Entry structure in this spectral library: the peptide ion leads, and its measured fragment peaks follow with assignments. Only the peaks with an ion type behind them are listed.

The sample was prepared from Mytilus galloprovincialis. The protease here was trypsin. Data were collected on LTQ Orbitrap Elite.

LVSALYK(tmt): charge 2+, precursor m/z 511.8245
136.08	16	Y immonium
185.16	93	a2
213.16	32	b2
230.17	64	cleaved tag
240.13	11	internal-VSA-H2O
258.14	4	internal-VSA
272.16	11	internal-SAL
282.18	20	b3-H2O
300.19	11	b3
353.22	2	b4-H2O
371.23	2	b4
376.27	77	y1
539.34	100	y2
652.42	32	y3
723.46	15	y4
810.49	37	y5
909.56	2	y6
Confidence in the match: firm, 99%

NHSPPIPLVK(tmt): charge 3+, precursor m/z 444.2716
110.07	63	H immonium
230.17	75	cleaved tag
235.08	19	b2-NH3
252.11	53	b2
282.14	6	internal-SPP
308.20	12	internal-PPI
322.11	10	b3-NH3
339.14	46	b3
376.27	97	y1
408.20	36	a4
418.18	5	b4-H2O
436.19	25	b4
475.34	100	y2
533.25	4	b5
588.43	51	y3
618.33	4	a6
646.33	18	b6
685.48	36	y4
Confidence in the match: firm, 99%

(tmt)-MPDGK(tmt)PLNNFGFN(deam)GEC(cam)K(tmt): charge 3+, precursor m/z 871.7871
120.08	6	F immonium
230.17	100	cleaved tag
270.11	2	internal-PDG
325.19	3	internal-PLN
333.22	22	a1
361.21	23	b1
376.28	7	y1
494.29	3	b5^2
536.31	11	y2
573.29	12	b3
627.37	7	internal-PDGK(tmt)
630.31	2	b4
647.34	5	y3-H2O
713.40	3	b9^2
722.37	36	y4
837.40	17	y5
984.46	5	y6
987.57	4	b5
1041.49	10	y7
1188.55	3	y8
Confidence in the match: firm, 99%

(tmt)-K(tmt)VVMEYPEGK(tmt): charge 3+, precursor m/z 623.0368
136.08	32	Y immonium
230.17	100	cleaved tag
330.20	4	y4^2
343.75	20	b2^2
376.28	17	y1
433.30	51	y2
544.33	5	y3-H2O
559.43	5	a1
562.34	34	y3
587.43	38	b1
658.50	31	a2
659.39	89	y4
686.50	15	b2
757.57	27	a3
785.57	54	b3
822.46	17	y5
916.61	41	b4
951.50	9	y6
1017.65	42	a5
1045.65	71	b5
1082.53	4	y7
Confidence in the match: firm, 99%